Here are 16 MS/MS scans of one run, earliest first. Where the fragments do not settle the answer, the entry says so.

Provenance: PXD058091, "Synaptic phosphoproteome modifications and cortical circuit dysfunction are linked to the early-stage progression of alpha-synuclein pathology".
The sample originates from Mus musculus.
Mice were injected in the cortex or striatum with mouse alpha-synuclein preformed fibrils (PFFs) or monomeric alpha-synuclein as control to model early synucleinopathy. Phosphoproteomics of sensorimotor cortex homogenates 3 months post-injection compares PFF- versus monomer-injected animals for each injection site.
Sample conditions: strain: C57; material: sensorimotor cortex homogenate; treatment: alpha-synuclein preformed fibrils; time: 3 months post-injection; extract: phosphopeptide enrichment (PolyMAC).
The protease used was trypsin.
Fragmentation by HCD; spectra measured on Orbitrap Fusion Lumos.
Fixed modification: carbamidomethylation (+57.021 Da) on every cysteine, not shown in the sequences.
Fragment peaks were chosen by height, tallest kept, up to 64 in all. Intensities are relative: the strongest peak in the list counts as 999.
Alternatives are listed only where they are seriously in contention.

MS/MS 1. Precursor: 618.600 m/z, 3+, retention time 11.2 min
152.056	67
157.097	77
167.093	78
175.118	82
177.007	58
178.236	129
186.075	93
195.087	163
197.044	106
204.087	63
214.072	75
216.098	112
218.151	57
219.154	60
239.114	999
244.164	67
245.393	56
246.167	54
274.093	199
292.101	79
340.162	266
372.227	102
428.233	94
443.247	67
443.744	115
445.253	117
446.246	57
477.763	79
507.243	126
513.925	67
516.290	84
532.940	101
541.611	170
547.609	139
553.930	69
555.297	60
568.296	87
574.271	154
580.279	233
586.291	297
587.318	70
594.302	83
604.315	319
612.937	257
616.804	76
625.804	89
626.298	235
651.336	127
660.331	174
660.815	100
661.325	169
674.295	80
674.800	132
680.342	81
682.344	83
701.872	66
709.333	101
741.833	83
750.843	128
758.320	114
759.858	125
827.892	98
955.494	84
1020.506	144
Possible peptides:
1) THTPS[+79.9663]PTS[+79.9663]PKSNSPQK	more likely than not
2) THTPSPT[+79.9663]S[+79.9663]PKSNSPQK	less likely
The doubt is over which residue is modified.
Source protein: Adenylyl cyclase-associated protein 2 (Cap2, Q9CYT6)
Residues: 304-319
Interpreted peaks (best match):
372.227	y3+
660.331	y6+
443.247	y8++
625.804	y11++
239.114	b2+
340.162	b3+
555.297	y5-H2O+
477.763	y9-H3PO4++
827.892	y15-H3PO4++
612.937	parent-NH3+++

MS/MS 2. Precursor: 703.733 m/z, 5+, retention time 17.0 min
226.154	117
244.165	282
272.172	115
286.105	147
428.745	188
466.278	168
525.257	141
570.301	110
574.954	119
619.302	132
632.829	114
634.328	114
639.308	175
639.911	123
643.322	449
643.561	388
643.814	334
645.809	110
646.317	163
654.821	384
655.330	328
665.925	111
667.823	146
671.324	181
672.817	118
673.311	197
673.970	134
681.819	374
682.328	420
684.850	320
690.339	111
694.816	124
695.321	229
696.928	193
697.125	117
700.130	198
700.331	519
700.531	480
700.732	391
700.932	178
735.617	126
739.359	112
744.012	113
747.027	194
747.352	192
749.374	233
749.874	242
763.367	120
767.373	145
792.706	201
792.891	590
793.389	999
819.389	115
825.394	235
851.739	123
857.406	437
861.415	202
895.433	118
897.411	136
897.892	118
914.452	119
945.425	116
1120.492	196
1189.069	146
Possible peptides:
1) SSEEQKQQPPHSSSQQHSETQGPEFSRPPPR	highly likely
Bond coverage: 13 of 30
Source protein: Ubiquinone biosynthesis protein COQ9, mitochondrial (Coq9, Q8K1Z0)
Residues: 46-76
Interpreted peaks:
272.172	y2+
466.278	y4+
428.745	y7++
570.301	y10++
634.328	y11++
684.850	y12++
749.374	y13++
792.891	y14++
861.415	y15++
747.027	y20+++
792.706	y21+++
857.406	y23+++
945.425	b8+
682.328	b12++
897.411	b16++
673.311	b18+++
286.105	b3-H2O+
700.130	parent-H2O^5
700.331	parent-NH3^5
700.531	parent-NH3^5 iso1
700.732	parent-NH3^5 iso2
700.932	parent-NH3^5 iso3
749.874	y13++ iso1
793.389	y14++ iso1

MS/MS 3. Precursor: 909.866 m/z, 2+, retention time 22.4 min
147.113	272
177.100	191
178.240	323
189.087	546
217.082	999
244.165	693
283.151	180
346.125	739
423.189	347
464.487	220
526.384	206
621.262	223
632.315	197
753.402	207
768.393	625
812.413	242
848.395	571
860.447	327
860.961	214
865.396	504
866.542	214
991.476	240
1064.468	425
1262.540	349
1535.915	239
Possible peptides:
1) SEEIS[+79.9663]ESESEETSAPK	almost certain
Bond coverage: 7 of 15
Source protein: Atrophin-1 (Atn1, O35126)
Residues: 73-88
Interpreted peaks:
147.113	y1+
244.165	y2+
632.315	y6+
848.395	y8+
1064.468	y10+
217.082	b2+
346.125	b3+
1262.540	y12-H3PO4+
189.087	a2+

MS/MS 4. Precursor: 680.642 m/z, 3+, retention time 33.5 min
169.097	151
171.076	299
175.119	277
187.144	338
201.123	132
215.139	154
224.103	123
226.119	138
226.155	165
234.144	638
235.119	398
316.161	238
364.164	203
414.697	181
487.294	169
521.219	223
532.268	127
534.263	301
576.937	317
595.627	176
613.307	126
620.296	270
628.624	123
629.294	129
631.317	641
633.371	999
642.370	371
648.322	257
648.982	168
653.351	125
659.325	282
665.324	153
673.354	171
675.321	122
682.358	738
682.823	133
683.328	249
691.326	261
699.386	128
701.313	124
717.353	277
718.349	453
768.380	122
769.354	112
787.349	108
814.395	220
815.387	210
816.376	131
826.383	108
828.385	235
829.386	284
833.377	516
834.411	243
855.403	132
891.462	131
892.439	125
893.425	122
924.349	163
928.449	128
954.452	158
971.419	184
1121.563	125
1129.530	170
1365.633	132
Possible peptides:
1) TLPHEPPSEAS[+79.9663]PGQVEER	highly likely
Bond coverage: 5 of 17
Source protein: Erythrocyte membrane protein band 4.1 like 1 (Epb41l1, E9PV14)
Residues: 1110-1127
Interpreted peaks:
175.119	y1+
532.268	y4+
717.353	y6+
814.395	y7+
215.139	b2+
954.452	y9-H3PO4+
682.823	y13-H3PO4++
613.307	b12-H3PO4++
187.144	a2+

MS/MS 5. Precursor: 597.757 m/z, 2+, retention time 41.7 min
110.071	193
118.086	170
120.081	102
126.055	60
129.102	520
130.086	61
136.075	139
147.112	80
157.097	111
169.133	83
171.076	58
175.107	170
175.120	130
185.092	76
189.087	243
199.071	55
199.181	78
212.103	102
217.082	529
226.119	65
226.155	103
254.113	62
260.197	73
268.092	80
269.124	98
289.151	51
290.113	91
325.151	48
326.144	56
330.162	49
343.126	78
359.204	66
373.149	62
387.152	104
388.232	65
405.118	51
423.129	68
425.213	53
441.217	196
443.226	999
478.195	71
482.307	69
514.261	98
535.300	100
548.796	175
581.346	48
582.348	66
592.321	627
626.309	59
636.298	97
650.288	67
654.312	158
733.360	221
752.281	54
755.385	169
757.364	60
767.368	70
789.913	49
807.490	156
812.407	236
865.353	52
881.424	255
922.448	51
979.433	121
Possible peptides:
1) SELPS[+79.9663]SAPGGGGV	more likely than not
2) SELPSS[+79.9663]APGGGGV	less likely
The doubt is over which residue is modified.
Source protein: FXYD domain-containing ion transport regulator 7 (Fxyd7, P59648)
Residues: 68-80
Interpreted peaks (best match):
118.086	y1+
175.107	y2+
289.151	y4+
443.226	y6+
514.261	y7+
865.353	y10+
217.082	b2+
330.162	b3+
752.281	b7+
157.097	y2-H2O+
767.368	y10-H3PO4+
199.071	b2-H2O+
654.312	b7-H3PO4+
979.433	b12-H3PO4+
189.087	a2+
212.103	internal PGG
226.119	internal APG
269.124	internal PGGG
326.144	internal PGGGG
423.129	internal PS[+79.9663]SA

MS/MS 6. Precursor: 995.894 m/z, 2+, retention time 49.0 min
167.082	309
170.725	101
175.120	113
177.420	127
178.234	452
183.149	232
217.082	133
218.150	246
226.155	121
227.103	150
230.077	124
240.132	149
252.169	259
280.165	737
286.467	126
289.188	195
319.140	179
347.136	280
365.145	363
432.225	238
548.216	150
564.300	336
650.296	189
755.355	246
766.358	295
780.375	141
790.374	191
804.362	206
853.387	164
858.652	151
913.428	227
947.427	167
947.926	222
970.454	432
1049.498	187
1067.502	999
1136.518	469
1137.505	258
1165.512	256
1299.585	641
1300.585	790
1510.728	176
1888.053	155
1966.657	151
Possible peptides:
1) ESS[+79.9663]PLYS[+79.9663]PGFSDSTSAAK	highly likely
Bond coverage: 9 of 17
Source protein: Microtubule-associated protein 1B (Map1b, P14873)
Residues: 1787-1804
Interpreted peaks:
218.150	y2+
289.188	y3+
564.300	y6+
766.358	y8+
913.428	y9+
970.454	y10+
1067.502	y11+
804.362	y15++
217.082	b2+
1049.498	y11-H2O+
1136.518	y12-H3PO4+
1299.585	y13-H3PO4+
650.296	y13-H3PO4++
1300.585	y13-H3PO4+ iso1

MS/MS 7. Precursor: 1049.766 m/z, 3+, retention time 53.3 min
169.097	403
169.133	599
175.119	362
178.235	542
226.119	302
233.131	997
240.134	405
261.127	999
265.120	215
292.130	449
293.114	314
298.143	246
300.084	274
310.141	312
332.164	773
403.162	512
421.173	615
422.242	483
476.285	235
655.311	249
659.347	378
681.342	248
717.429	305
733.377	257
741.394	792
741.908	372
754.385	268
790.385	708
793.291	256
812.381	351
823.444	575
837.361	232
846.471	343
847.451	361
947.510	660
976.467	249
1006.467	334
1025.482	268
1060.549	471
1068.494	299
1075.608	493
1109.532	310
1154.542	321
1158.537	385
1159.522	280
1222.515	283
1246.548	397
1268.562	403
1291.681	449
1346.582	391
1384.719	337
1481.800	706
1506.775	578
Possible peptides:
1) M[+15.9949]LAES[+79.9663]DDS[+79.9663]GDEESVSQTDKTELQSTLR	less likely
2) M[+15.9949]LAESDDS[+79.9663]GDEES[+79.9663]VSQTDKTELQSTLR	less likely
3) M[+15.9949]LAES[+79.9663]DDSGDEES[+79.9663]VSQTDKTELQSTLR	less likely
The doubt is over which residue is modified.
Source protein: Oxysterol-binding protein 1 (Osbp, Q3B7Z2)
Residues: 184-210
Interpreted peaks (best match):
175.119	y1+
476.285	y4+
717.429	y6+
846.471	y7+
947.510	y8+
1075.608	y9+
1291.681	y11+
1506.775	y13+
261.127	b2+
332.164	b3+
233.131	a2+

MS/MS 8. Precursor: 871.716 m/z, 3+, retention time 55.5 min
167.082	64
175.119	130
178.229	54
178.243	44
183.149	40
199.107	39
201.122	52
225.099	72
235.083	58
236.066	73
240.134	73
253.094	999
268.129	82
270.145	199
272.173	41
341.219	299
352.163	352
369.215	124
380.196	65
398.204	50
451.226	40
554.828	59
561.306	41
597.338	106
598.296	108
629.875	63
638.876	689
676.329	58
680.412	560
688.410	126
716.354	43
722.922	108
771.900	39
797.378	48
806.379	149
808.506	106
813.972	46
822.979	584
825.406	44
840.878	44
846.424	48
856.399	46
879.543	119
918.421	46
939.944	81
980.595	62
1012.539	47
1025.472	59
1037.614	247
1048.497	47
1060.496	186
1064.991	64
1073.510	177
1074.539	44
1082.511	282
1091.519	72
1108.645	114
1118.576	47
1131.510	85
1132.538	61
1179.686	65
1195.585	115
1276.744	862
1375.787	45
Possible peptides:
1) DHVPSTPTS[+79.9663]PFGDSMESSTELRR	more likely than not
Interpreted peaks:
175.119	y1+
1195.585	y10+
598.296	y10++
806.379	y14++
1131.510	y20++
253.094	b2+
352.163	b3+
1091.519	y9-NH3+
797.378	y14-H2O++
840.878	y15-H3PO4++
939.944	y17-H3PO4++
1082.511	y20-H3PO4++
235.083	b2-H2O+
225.099	a2+

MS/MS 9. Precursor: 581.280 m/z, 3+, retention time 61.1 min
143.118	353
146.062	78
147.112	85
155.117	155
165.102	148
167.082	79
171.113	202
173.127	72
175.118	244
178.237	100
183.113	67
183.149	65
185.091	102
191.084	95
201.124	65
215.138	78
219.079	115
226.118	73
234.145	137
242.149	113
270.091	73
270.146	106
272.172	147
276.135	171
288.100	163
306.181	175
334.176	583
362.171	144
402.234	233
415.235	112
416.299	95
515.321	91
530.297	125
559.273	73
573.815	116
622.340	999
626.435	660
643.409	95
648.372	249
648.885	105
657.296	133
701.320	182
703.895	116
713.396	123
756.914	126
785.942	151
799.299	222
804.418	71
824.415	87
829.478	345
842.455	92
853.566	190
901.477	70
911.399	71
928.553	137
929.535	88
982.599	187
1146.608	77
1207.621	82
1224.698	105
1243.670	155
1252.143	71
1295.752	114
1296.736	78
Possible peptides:
1) MSS[+79.9663]IPSMVGEKLPASK	almost certain
Bond coverage: 11 of 15
Source protein: Protein phosphatase 1 regulatory subunit 29 (Elfn2, Q68FM6)
Residues: 470-485
Interpreted peaks:
147.112	y1+
234.145	y2+
402.234	y4+
515.321	y5+
643.409	y6+
829.478	y8+
415.235	y8++
928.553	y9+
530.297	y10++
1146.608	y11+
573.815	y11++
1243.670	y12+
622.340	y12++
219.079	b2+
713.396	y14-H3PO4++
756.914	y15-H3PO4++
288.100	b3-H3PO4+
191.084	a2+
Apparently also in the isolation window: AVFQANQENLPILKR [z=3] - b2+ 171.113, y1+ 175.118, y3+ 416.299, y5+ 626.435, y7+ 853.566, y8+ 982.599, y10+ 1224.698

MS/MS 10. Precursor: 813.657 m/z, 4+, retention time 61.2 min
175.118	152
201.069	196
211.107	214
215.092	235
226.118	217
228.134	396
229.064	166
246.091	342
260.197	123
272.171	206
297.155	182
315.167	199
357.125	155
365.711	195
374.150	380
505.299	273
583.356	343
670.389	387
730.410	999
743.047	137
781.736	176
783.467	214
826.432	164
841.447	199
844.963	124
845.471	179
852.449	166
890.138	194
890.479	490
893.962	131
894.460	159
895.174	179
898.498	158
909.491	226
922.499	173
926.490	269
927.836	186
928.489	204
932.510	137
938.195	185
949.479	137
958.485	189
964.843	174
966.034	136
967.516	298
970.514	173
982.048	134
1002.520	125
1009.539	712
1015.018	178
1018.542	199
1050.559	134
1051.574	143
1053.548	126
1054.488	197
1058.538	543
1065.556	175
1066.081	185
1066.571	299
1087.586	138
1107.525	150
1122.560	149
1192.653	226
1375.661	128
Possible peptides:
1) MNQLLSRT[+79.9663]PALS[+79.9663]PQRPLTTQQPQSGTLK	about even
2) MNQLLS[+79.9663]RTPALS[+79.9663]PQRPLTTQQPQSGTLK	less likely
The doubt is over which residue is modified.
Source protein: Synapsin-2 (Syn2, Q64332)
Residues: 415-442
Interpreted peaks (best match):
260.197	y2+
505.299	y5+
730.410	y7+
365.711	y7++
246.091	b2+
374.150	b3+
841.447	y8-NH3+
229.064	b2-NH3+
357.125	b3-NH3+
826.432	b7-NH3+
926.490	b8-H3PO4+

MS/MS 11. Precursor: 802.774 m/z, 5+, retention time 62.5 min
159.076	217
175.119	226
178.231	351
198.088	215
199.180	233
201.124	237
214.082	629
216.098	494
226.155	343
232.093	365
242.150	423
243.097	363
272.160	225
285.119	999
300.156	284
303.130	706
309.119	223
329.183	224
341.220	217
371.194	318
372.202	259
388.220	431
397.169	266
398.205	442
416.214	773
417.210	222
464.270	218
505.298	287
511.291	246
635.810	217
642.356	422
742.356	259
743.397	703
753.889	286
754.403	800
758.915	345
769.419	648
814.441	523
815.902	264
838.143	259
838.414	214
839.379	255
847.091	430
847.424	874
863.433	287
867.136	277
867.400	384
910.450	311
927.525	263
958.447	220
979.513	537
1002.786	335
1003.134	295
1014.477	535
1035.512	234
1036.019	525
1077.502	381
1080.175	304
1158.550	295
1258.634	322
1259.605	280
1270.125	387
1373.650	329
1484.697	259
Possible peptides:
1) SGSALLQSQS[+79.9663]STEDPKDEPTELKQDSEDLATHSSALK	less likely
2) SGSALLQS[+79.9663]QSSTEDPKDEPTELKQDSEDLATHSSALK	less likely
3) SGSALLQSQSS[+79.9663]TEDPKDEPTELKQDSEDLATHSSALK	less likely
4) SGSALLQSQSST[+79.9663]EDPKDEPTELKQDSEDLATHSSALK	less likely
The doubt is over which residue is modified.
Source protein: E3 ubiquitin-protein ligase BRE1A (Rnf20, Q5DTM8)
Residues: 515-551
Interpreted peaks (best match):
505.298	y5+
642.356	y6+
743.397	y7+
372.202	y7++
814.441	y8+
927.525	y9+
464.270	y9++
1258.634	y12+
1373.650	y13+
1035.512	y19++
1270.125	y23++
847.091	y23+++
232.093	b3+
303.130	b4+
416.214	b5+
201.124	y4-NH3++
1484.697	y14-NH3+
742.356	y14-H2O++
863.433	y16-NH3++
214.082	b3-H2O+
285.119	b4-H2O+
398.205	b5-H2O+
511.291	b6-H2O+
388.220	a5+
159.076	internal SA
198.088	internal QS-H2O
216.098	internal QS
226.155	internal PK
242.150	internal LQ
272.160	internal SAL
300.156	internal DLA
329.183	internal LQS
847.424	y23+++ iso1
1036.019	y19++ iso1

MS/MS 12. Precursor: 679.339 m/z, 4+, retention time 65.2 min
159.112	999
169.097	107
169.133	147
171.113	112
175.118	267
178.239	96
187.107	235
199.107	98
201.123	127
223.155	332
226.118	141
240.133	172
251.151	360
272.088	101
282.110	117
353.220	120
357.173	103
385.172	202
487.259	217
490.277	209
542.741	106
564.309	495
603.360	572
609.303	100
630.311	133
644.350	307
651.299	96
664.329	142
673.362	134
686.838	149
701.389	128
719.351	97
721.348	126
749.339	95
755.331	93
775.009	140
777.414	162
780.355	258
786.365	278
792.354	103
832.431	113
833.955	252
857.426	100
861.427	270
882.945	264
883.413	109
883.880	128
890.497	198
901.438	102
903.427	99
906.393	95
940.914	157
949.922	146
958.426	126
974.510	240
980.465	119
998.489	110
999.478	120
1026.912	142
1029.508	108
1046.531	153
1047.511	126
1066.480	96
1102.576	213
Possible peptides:
1) HIPAALPVSGTLSSS[+79.9663]NPDLLQSHHR	less likely
2) HIPAALPVSGTLSS[+79.9663]SNPDLLQSHHR	less likely
3) HIPAALPVS[+79.9663]GTLSSSNPDLLQSHHR	less likely
4) HIPAALPVSGTLS[+79.9663]SSNPDLLQSHHR	less likely
The doubt is over which residue is modified.
Source protein: Rap guanine nucleotide exchange factor 2 (Rapgef2, Q8CHG7)
Residues: 571-595
Interpreted peaks (best match):
175.118	y1+
664.329	y5+
777.414	y6+
890.497	y7+
1102.576	y9+
958.426	y17++
251.151	b2+
490.277	b5+
603.360	b6+
686.838	y12-H3PO4++
949.922	y17-NH3++
223.155	a2+
240.133	internal PAA
353.220	internal IPAA

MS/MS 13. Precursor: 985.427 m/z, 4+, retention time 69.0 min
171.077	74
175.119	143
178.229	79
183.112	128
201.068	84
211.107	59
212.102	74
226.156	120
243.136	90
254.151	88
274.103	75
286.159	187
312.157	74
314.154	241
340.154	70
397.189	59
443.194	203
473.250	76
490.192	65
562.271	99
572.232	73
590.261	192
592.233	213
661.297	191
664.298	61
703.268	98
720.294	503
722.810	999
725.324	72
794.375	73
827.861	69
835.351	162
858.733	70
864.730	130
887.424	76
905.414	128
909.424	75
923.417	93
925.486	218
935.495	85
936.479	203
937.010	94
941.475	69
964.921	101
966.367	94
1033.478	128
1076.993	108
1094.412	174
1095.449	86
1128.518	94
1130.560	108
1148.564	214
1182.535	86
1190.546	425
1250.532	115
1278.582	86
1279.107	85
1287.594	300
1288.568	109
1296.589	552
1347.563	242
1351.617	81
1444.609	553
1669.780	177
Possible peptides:
1) MS[+79.9663]LEFATGDSTQPNGGLSHTGTPKPPGVQMDQPCCR	highly likely
Bond coverage: 12 of 35
Source protein: Endophilin-A1 (Sh3gl2, Q62420)
Residues: 261-296
Interpreted peaks:
175.119	y1+
592.233	y4+
720.294	y5+
966.367	y7+
1094.412	y8+
1250.532	y10+
1347.563	y11+
1444.609	y12+
722.810	y12++
1669.780	y14+
1033.478	y18++
1076.993	y19++
1190.546	y22++
1296.589	b25++
864.730	b25+++
703.268	y5-NH3+
905.414	y16-H2O++
1351.617	y25-NH3++
201.068	b2-H3PO4+
314.154	b3-H3PO4+
443.194	b4-H3PO4+
590.261	b5-H3PO4+
661.297	b6-H3PO4+
1287.594	b25-H2O++
212.102	internal PN
226.156	internal PK
243.136	internal LE
254.151	internal PGV
274.103	internal TGD

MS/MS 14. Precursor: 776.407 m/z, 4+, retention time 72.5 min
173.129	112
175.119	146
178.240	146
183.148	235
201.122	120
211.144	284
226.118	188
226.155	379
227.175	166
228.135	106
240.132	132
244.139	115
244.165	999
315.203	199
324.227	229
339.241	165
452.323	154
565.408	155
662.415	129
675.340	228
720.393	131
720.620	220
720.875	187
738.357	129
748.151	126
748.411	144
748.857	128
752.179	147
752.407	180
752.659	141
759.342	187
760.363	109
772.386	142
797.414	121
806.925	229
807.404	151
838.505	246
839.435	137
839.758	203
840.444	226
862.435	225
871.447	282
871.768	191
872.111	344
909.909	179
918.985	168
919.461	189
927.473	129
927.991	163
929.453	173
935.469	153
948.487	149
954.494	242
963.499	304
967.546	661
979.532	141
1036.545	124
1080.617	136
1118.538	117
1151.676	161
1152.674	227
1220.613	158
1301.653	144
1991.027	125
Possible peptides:
1) KPLLLSADELALETRPAEKEDTS[+79.9663]SLAPK	less likely
2) KPLLLSADELALETRPAEKEDT[+79.9663]SSLAPK	less likely
3) KPLLLSADELALETRPAEKEDTSS[+79.9663]LAPK	less likely
4) KPLLLSADELALET[+79.9663]RPAEKEDTSSLAPK	less likely
The doubt is over which residue is modified.
Source protein: Major facilitator superfamily domain-containing protein 4A (Mfsd4a, Q6PDC8)
Residues: 250-277
Interpreted peaks (best match):
244.165	y2+
315.203	y3+
226.155	b2+
339.241	b3+
452.323	b4+
565.408	b5+
838.505	b8+
967.546	b9+
1151.676	b11+
929.453	y9-H3PO4+
1220.613	y23-H3PO4++
324.227	internal PLL
1152.674	b11+ iso1

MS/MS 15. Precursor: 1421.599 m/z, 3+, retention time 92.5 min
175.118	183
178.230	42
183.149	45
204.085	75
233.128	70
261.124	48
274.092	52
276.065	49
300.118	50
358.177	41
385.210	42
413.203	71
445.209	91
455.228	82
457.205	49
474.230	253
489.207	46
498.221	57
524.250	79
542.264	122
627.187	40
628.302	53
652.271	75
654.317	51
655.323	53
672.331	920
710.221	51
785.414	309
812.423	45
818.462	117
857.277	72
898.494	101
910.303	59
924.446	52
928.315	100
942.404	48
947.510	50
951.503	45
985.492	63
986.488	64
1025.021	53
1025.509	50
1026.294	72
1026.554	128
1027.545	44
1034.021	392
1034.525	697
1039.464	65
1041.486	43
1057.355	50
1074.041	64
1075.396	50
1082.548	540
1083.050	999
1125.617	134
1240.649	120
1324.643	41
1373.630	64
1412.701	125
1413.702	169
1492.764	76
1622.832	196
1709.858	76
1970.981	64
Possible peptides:
1) DCFPYNNYPDS[+79.9663]DDDTEAPPPYSPIGDDVQLLPTPSDR	less likely
2) DCFPY[+79.9663]NNYPDSDDDTEAPPPYSPIGDDVQLLPTPSDR	less likely
3) DCFPYNNYPDSDDDT[+79.9663]EAPPPYSPIGDDVQLLPTPSDR	less likely
4) DCFPYNNY[+79.9663]PDSDDDTEAPPPYSPIGDDVQLLPTPSDR	less likely
The doubt is over which residue is modified.
Source protein: Rho GTPase-activating protein 5 (Arhgap5, P97393)
Residues: 971-1007
Interpreted peaks (best match):
175.118	y1+
474.230	y4+
672.331	y6+
785.414	y7+
898.494	y8+
1026.554	y9+
1125.617	y10+
1240.649	y11+
1412.701	y13+
1622.832	y15+
1709.858	y16+
985.492	y18++
1034.021	y19++
1082.548	y20++
276.065	b2+
457.205	y4-NH3+
654.317	y6-H2O+
1025.021	y19-H2O++
1025.509	y19-NH3++
1074.041	y20-NH3++
1057.355	b8-NH3+
233.128	internal PY-CO
261.124	internal PY
300.118	internal PSD
358.177	internal PPY
445.209	internal PPYS
455.228	internal PPPY
489.207	internal PYNN
498.221	internal PIGDD
652.271	internal PYNNY
1034.525	y19++ iso1
1083.050	y20++ iso1
1413.702	y13+ iso1

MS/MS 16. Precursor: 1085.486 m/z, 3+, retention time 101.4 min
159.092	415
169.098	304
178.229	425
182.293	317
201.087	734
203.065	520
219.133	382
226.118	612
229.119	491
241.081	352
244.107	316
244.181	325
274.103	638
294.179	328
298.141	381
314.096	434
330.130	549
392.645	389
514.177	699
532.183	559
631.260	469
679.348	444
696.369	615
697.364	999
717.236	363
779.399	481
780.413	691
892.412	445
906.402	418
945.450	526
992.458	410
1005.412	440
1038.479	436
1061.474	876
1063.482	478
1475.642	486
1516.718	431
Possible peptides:
1) SDAEEVDFAGWLCSTIGLNQPST[+79.9663]PTHAASI	more likely than not
2) SDAEEVDFAGWLCSTIGLNQPS[+79.9663]TPTHAASI	less likely
The doubt is over which residue is modified.
Source protein: Dual specificity mitogen-activated protein kinase kinase 1 (Map2k1, P31938)
Residues: 364-393
Interpreted peaks (best match):
219.133	y2+
696.369	y7+
1061.474	y10+
203.065	b2+
274.103	b3+
532.183	b5+
631.260	b6+
779.399	y8-H3PO4+
514.177	b5-H2O+
330.130	internal AEE
159.092	W immonium